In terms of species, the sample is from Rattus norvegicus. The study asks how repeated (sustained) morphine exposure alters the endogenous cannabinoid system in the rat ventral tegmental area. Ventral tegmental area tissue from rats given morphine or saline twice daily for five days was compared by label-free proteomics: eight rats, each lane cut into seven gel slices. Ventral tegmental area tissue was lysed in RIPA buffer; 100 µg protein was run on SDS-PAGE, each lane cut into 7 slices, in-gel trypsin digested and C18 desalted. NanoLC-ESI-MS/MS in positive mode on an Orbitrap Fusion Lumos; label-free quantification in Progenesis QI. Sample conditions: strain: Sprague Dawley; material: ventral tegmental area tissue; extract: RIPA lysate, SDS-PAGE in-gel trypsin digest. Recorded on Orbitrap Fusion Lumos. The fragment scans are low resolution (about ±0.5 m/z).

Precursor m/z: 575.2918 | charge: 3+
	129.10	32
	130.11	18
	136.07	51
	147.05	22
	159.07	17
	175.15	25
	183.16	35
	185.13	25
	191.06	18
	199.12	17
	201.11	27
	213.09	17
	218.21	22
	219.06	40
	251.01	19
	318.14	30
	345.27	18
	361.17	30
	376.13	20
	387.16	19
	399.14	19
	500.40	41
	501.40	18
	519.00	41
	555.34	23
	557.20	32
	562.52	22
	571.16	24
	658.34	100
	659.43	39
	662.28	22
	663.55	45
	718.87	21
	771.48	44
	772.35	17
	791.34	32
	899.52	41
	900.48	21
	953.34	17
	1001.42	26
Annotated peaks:
175.15: y1
199.12: b2
387.16: y3
399.14: b4
500.40: y4
501.40: y4 13C
519.00: y9++
562.52: y10++
571.16: y5
658.34: y6
659.43: y6 13C
663.55: y12++
718.87: b14++ or y13-H2O++
771.48: y7
772.35: y7 13C
899.52: y8
900.48: y8 13C
953.34: b9
Sequence: [Gln->pyro-Glu]-QSAEDSSHQISALVLR
Confidence: firm
Next best: -
Modifications: cyclisation to pyroglutamate on the N-terminus; Molecular formula: C72H118N22O27; Calculated monoisotopic mass: 1722.8537 Da; Bond coverage: 11 of 15; From protein: Rab GTPase-binding effector protein 1 (Rabep1, O35550); Position in protein: 587-602; Organism: Rattus norvegicus; Residues the ladder does not order: Q1-S2, A3-E4, D5-S6, V14-L15